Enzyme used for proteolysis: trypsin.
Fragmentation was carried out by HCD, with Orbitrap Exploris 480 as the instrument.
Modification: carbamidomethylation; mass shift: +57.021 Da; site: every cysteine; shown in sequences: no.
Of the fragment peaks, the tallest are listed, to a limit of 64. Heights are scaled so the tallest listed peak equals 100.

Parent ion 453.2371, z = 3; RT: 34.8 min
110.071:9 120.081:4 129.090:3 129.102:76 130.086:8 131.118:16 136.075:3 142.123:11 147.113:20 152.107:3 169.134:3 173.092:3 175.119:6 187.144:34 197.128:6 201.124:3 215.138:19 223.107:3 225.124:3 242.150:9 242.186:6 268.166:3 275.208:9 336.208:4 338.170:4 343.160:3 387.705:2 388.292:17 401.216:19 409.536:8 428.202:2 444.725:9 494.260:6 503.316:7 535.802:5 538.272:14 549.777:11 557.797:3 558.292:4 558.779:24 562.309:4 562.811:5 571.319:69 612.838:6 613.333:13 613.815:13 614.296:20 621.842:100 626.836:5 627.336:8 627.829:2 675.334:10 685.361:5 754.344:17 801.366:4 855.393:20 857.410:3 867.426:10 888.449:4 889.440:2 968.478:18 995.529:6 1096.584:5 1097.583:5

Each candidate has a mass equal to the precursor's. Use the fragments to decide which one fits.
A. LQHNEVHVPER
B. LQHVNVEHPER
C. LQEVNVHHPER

Select C (LQEVNVHHPER). How many b and y ions match? 4 for A, 5 for B and 11 for C.

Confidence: confident
Assignments: y(1)+ 175.119, y(3)+ 401.216, y(4)+ 538.272, y(5)+ 675.334, y(5)++ 338.170, y(6)++ 387.705, y(7)+ 888.449, y(7)++ 444.725, y(8)++ 494.260, y(9)++ 558.779, b(2)+ 242.150, y(9)-H2O++ 549.777, y(10)-H2O++ 613.815, y(10)-NH3++ 614.296, b(2)-NH3+ 225.124, internal EVN 343.160, immonium H 110.071